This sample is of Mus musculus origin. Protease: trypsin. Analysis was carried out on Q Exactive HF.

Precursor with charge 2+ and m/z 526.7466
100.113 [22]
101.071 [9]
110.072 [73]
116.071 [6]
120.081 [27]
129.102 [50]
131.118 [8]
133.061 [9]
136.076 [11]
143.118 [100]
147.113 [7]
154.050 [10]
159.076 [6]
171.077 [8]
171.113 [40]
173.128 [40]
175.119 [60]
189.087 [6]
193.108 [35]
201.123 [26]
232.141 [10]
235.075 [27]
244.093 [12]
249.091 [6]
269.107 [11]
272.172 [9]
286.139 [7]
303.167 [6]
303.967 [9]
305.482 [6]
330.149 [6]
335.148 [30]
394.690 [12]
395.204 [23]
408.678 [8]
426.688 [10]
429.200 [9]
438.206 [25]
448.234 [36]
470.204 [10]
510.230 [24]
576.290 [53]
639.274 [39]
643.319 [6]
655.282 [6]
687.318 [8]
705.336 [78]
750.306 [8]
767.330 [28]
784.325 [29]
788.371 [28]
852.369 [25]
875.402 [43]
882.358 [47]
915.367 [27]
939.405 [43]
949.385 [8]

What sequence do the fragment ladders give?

The neutral mass is 1051.479 Da for the 2+ precursor at m/z 526.7466.

y series, read from the C-terminus, beginning at water plus a proton (19.018):
y1 175.119: +156.101 = R
y2 335.148: +160.029 = C(+57.02)
y3 448.234: +113.086 = L/I
y4 576.290: +128.056 = Q
y5 705.336: +129.046 = E
y6 852.369: +147.033 = M(+15.99)
y7 939.405: +87.036 = S
Gap from the last y ion to MH+: 113.08 = L/I

Peptide matched to the spectrum: LSM(ox)EQIC(cam)R, computed mass 1051.479 Da. Telling L from I takes more than these masses.

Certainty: near certain
Annotation: 175.119 [y1], 335.148 [y2], 448.234 [y3], 576.290 [y4], 705.336 [y5], 852.369 [y6], 426.688 [y6 2+], 939.405 [y7], 470.204 [y7 2+], 201.123 [b2], 687.318 [y5-H2O], 788.371 [y6-CH4SO], 394.690 [y6-CH4SO 2+], 875.402 [y7-CH4SO], 438.206 [y7-CH4SO 2+], 330.149 [b3-H2O], 173.128 [a2], 101.071 [imm Q]
Likely also present: GLDQEDYGR (2+, m/z 526.74): 171.113 [b2], 232.141 [y2], 286.139 [b3], 395.204 [y3], 510.230 [y4], 639.274 [y5], 767.330 [y6], 882.358 [y7]